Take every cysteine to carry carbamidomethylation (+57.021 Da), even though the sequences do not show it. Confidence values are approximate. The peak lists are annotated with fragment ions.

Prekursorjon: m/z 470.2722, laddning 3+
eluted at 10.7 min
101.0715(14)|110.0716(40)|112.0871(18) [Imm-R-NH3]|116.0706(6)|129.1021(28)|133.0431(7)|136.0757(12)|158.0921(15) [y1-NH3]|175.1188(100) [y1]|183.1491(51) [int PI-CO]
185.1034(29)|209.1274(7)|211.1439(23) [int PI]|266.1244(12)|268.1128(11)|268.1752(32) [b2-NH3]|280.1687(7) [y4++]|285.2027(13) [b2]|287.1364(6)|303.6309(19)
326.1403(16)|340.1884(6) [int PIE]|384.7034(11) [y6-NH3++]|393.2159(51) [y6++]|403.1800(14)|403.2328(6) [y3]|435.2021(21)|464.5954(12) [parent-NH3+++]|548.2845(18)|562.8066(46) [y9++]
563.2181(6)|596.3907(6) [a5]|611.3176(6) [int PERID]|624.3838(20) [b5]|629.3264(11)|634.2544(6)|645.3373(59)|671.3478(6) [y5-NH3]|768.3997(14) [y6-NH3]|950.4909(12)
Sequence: KRPIEPERIDR
Reliability: firm
Mods: none | Elemental formula: C60H105N21O18 | Monoisotopic mass: 1407.7946 Da | Precursor error: +0.1 ppm | Backbone bonds with an ion: 5 of 10 | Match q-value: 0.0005 | Order taken from the database: K1-R2, P3-E5, P6-E7, I9-D10
Probably mixed in: AGHHCAQPLMER/3 at m/z 469.55, with 266.1244 is b3, 403.1800 is b4, 435.2021 is y3, 548.2845 is y4, 563.2181 is b5, 634.2544 is b6, 645.3373 is y5

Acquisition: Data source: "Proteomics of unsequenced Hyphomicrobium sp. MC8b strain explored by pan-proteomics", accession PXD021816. Sample organism: Hyphomicrobium sp. MC8b. The sample: strain: MC8b; material: cells; medium: mineral minimal medium; time: exponential phase; genome: PRJEB40967. Protease: trypsin. The peptides were measured on Q Exactive HF.